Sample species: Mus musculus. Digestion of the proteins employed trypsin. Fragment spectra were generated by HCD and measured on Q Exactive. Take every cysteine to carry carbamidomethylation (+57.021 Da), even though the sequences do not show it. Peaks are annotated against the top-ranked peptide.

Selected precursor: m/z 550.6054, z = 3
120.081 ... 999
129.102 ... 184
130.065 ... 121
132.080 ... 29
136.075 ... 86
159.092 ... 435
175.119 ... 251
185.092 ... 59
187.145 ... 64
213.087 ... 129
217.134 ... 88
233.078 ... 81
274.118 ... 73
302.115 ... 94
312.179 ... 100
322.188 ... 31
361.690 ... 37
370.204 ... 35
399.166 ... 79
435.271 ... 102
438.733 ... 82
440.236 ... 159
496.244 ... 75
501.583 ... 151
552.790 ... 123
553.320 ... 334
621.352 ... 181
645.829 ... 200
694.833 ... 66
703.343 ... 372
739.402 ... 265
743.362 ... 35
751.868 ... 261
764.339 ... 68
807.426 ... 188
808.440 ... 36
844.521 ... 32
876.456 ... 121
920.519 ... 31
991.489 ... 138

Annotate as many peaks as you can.
F immonium (120.081), W immonium (159.092), y1 (175.119), int. PD-CO (185.092), int. PD (213.087), a2 (217.134), int. DW-CO (274.118), int. DW (302.115), y2 (312.179), y5-NH3++ (361.690), y5++ (370.204), int. PDW (399.166), y6++ (438.733), y3 (440.236), y7++ (496.244), y11+++ (501.583), y8++ (552.790), y4 (553.320), y9++ (645.829), y10-NH3++ (694.833), y10++ (703.343), y5 (739.402), y11-NH3++ (743.362), y11++ (751.868), int. PDWLDH (764.339), y6 (876.456), y7 (991.489)

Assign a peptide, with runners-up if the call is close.
1) FPDWLDHWLQHR	99%